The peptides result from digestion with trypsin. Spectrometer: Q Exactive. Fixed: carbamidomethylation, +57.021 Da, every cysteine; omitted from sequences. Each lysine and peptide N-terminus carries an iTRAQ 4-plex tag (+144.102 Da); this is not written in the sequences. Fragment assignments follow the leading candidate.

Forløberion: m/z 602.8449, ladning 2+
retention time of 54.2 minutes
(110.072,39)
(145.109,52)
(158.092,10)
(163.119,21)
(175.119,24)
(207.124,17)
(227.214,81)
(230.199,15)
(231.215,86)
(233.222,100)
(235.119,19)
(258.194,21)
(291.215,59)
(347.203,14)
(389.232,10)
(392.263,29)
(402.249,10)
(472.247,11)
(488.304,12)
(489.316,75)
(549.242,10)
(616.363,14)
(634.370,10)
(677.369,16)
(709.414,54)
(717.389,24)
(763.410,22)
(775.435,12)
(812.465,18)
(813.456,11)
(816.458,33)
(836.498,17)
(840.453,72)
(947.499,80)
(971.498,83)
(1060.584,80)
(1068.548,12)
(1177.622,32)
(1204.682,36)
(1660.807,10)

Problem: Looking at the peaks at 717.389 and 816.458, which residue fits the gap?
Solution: The distance between the peaks is 99.069, which fits the residue mass of valine (V), 99.068.

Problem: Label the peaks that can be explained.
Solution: 947.499: y8+, 145.109: intact tag, 1204.682: prec+, 816.458: y7+, 175.119: y1+, 717.389: y6+, 258.194: b1+, 230.199: a1+, 616.363: b4+, 347.203: y3+, 488.304: b3+, 389.232: b2+, 158.092: y1-NH3+

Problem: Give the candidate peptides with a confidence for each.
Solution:
1. IMVQIETAR	very strong, 99%
Further peaks fit a co-eluting peptide: YKEMMPHIPTK (3+), giving 291.215: y1+, 392.263: y2+, 489.316: y3+, 709.414: b3+, 840.453: b4+, 971.498: b5+, 1068.548: b6+